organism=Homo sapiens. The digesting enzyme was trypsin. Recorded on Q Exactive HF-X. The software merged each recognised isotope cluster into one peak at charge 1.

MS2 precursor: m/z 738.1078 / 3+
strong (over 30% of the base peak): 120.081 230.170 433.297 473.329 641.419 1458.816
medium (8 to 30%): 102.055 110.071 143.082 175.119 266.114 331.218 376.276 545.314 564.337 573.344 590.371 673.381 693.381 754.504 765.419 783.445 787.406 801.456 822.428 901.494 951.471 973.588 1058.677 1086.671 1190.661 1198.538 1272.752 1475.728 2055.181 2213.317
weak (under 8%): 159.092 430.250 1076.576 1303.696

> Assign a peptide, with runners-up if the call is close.
[+229.1629]-EAWK[+229.1629]IWADIPAPK[+229.1629], confident

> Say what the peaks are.
102.055  E immonium
159.092  W immonium
230.170  whole tag
331.218  a1
376.276  y1
430.250  b2
473.329  y2
641.419  y4
754.504  y5
973.588  b4
1058.677  a5
1086.671  b5
1272.752  b6
1458.816  b8

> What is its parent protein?
Alpha-aminoadipic semialdehyde dehydrogenase (ALDH7A1, P49419), residues 97 to 109.